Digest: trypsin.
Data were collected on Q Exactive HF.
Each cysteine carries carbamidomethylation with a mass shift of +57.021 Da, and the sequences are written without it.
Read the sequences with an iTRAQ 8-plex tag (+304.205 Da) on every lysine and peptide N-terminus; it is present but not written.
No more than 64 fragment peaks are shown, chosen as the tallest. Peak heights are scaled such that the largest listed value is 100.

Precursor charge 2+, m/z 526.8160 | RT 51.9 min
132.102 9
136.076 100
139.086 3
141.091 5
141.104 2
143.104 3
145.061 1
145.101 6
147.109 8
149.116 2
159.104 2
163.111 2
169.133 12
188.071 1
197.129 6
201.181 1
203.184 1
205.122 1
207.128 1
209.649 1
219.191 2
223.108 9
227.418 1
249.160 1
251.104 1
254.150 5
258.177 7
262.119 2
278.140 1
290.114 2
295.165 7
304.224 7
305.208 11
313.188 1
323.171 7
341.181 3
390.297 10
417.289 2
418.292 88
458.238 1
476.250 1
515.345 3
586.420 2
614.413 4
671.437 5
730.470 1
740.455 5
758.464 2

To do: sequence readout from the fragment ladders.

The neutral mass calculated from the precursor m/z 526.8160 and charge 2+ is 1051.617 Da.

Here is the b series, read from the N-terminus and starting from a proton (1.007):
b1 418.292: +417.285 = L/I with the terminal +304.21
b2 515.345: +97.053 = P
b3 614.413: +99.068 = V
b4 671.437: +57.024 = G
b5 758.464: +87.027 = S
Final b -> MH+ less water: 276.15 = possibly L/I + Y (order not shown)

From these steps alone: LPVGS[276.15]. Read L as L or I.

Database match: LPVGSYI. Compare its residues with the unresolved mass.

276.15 Da is YI, whose residues add up to 276.147.
Peptide mass: 1051.622 Da (calculated).

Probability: 99%
Interpreted peaks: [(132.102, "y1"), (136.076, "imm. Y"), (145.061, "internal-GS"), (169.133, "internal-PV-CO"), (197.129, "internal-PV"), (254.150, "internal-PVG"), (295.165, "y2"), (305.208, "cleaved tag"), (341.181, "internal-PVGS"), (390.297, "a1"), (418.292, "b1"), (515.345, "b2"), (586.420, "a3"), (614.413, "b3"), (671.437, "b4"), (730.470, "a5"), (740.455, "b5-H2O"), (758.464, "b5")]